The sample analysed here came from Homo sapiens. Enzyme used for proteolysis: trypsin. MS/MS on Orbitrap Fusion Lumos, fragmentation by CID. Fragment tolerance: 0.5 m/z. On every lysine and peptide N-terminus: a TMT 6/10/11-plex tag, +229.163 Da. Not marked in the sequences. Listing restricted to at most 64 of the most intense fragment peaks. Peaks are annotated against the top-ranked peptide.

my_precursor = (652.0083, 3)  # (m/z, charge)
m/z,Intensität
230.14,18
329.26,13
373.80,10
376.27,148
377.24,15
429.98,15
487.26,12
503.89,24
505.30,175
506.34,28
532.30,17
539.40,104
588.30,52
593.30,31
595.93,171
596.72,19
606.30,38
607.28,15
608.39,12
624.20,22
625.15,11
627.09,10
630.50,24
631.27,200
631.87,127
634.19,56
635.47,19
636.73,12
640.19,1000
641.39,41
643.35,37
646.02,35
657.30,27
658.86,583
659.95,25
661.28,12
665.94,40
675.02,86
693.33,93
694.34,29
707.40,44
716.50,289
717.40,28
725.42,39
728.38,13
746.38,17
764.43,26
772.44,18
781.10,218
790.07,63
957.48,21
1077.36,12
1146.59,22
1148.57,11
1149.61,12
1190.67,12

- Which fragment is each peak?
  376.27  y1 +K
505.30  y2 +E
606.30  y3 +T
693.33  y4 +S
764.43  y5 +A
503.89  b6^2
595.93  b8^2 +AL
675.02  b10^2 +AS
725.42  b11^2 +T
790.07  b12^2 +E
588.30  y3-18
665.94  b10-18^2
716.50  b11-18^2
781.10  b12-18^2
539.40  y8^2 or b7^2
631.27  a3 or b9^2
646.02  precursor-18^3
377.24  y1 13C
506.34  y2 13C
607.28  y3 13C
694.34  y4 13C

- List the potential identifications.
  NWEAM[Oxidation]EALASTEK (prob. 0.98)

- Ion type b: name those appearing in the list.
  b6, b8, b10, b11 and b12.